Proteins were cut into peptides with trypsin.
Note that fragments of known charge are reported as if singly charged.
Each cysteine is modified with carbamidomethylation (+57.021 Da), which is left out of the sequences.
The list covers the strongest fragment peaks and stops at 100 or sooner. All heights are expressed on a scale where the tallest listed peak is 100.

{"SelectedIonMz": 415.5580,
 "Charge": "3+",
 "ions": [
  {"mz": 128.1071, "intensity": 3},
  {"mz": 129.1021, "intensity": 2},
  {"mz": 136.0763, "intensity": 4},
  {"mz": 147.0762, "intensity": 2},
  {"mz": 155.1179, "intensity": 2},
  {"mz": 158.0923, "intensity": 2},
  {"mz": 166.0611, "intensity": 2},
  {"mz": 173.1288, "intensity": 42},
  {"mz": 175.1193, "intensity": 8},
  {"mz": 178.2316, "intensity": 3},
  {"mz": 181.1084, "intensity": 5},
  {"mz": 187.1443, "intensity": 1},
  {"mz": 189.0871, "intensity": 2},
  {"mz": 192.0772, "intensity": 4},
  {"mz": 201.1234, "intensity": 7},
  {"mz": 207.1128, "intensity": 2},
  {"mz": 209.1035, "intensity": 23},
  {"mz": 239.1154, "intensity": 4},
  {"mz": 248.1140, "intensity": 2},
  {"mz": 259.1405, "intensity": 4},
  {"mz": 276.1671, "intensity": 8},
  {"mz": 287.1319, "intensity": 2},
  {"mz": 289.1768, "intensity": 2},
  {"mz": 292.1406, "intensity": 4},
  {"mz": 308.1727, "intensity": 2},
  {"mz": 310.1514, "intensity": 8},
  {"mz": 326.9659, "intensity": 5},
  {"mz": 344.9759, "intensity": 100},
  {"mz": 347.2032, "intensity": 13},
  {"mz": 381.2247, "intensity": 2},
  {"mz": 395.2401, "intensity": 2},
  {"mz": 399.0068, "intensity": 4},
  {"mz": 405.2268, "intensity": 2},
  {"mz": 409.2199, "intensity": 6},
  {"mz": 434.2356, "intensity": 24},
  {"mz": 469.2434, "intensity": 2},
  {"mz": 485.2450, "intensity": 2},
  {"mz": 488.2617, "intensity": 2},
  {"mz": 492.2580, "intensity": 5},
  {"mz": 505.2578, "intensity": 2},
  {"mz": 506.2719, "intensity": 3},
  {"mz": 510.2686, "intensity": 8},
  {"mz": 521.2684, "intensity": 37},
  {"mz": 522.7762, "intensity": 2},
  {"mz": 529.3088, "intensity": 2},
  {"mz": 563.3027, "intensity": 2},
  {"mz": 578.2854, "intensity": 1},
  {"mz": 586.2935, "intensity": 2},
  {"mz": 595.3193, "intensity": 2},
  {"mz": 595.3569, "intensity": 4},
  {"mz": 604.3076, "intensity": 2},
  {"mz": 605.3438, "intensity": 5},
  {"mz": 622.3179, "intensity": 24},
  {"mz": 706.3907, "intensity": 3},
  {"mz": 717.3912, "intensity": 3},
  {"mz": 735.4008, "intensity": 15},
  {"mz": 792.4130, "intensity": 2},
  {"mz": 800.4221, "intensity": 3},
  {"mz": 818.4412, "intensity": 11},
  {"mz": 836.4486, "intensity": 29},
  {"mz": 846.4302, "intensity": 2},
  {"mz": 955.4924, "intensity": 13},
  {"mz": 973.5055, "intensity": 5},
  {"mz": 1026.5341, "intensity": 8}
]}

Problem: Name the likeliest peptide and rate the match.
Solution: {"TVAHTLTSSATR": "firm, 99%"}

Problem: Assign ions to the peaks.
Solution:
y1 175.1193
y2 276.1671
y3 347.2032
y4 434.2356
y5 521.2684
y6 622.3179
y7 735.4008
y8 836.4486
y9 973.5055
y10++ 522.7762
b2 201.1234
b4 409.2199
b5 510.2686
y1-NH3 158.0923
y2-NH3 259.1405
y6-H2O 604.3076
y7-H2O 717.3912
y8-H2O 818.4412
y9-H2O 955.4924
y10-H2O 1026.5341
y11-H2O++ 563.3027
b5-H2O 492.2580
b6-H2O 605.3438
b7-H2O 706.3907
a2 173.1288
a4 381.2247
int(AH-CO) 181.1084
int(TS) 189.0871
int(AH) 209.1035
int(HT) 239.1154
int(AHT-H2O) 292.1406
int(VAH) 308.1727
int(AHT) 310.1514

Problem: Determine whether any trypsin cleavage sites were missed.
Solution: There are none.

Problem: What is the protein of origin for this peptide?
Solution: Protein 4.1 homolog isoform X1 (LOC118277426, A0A9R0DGM8, Spodoptera frugiperda), residues 2851 to 2862 (other genes whose proteins hold it: 2).

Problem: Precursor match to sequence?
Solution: The m/z should be 415.5580 in theory, so the error is +0.1 ppm.